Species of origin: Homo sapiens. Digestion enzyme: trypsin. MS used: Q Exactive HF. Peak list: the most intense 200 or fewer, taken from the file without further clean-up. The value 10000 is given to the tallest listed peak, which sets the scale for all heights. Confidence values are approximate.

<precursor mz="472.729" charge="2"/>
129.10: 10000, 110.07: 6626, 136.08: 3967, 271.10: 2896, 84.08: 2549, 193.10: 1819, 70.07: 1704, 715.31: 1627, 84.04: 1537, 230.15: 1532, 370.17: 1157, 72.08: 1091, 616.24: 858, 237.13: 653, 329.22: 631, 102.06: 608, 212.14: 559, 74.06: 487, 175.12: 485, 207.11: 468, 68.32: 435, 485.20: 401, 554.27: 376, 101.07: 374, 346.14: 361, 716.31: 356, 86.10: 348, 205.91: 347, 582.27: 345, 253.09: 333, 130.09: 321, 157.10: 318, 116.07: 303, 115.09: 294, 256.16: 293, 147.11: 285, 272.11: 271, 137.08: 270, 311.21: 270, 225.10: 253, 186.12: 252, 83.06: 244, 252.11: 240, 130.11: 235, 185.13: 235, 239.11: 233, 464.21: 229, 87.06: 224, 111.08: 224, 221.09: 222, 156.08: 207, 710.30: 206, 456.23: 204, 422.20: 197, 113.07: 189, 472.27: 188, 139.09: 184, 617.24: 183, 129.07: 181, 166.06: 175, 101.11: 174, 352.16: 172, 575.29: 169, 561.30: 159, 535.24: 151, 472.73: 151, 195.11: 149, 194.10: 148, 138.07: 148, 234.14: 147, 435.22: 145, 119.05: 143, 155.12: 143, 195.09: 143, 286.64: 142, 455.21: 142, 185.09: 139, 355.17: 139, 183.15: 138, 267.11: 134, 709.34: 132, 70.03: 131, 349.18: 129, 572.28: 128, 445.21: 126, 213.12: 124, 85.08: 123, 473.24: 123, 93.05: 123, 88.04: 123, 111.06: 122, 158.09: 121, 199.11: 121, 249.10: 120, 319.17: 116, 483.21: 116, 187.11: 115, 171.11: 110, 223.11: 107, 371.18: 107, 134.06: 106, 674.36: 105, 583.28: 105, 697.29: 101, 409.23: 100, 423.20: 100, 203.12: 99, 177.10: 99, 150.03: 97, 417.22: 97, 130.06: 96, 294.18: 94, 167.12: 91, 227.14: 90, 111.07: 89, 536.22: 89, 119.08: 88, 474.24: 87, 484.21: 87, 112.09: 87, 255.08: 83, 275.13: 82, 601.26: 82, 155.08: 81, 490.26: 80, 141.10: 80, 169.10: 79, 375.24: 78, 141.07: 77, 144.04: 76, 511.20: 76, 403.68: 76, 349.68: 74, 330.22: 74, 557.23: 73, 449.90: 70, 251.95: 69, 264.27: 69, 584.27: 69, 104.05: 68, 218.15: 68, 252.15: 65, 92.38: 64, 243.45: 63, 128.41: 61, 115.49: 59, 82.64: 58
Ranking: {"TKVMDVHD": "99%"}
Theoretical neutral mass: 943.4433 Da
Matched intensity: 40%
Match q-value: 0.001
Protein's organism: Homo sapiens
Order not fixed by the main ion series: H7-D8
Ion assignments: {"110.07": "imm H", "271.10": "y2", "84.08": "imm K-NH3", "715.31": "y6", "230.15": "b2", "370.17": "y3", "72.08": "imm V", "616.24": "y5", "329.22": "b3", "212.14": "b2-H2O", "74.06": "a1", "485.20": "y4", "346.14": "VMD internal", "716.31": "y6 iso1", "253.09": "y2-H2O", "272.11": "y2 iso1", "311.21": "b3-H2O", "464.21": "precursor-NH3++", "111.08": "imm H iso1", "422.20": "y7++", "617.24": "y5 iso1", "101.11": "imm K", "352.16": "y3-H2O", "575.29": "b5", "472.73": "precursor++", "445.21": "VMDV internal", "213.12": "b2-NH3", "85.08": "imm K-NH3 iso1", "88.04": "imm D", "371.18": "y3 iso1", "674.36": "b6", "697.29": "y6-H2O", "474.24": "KVMD internal", "330.22": "b3 iso1", "104.05": "imm M"}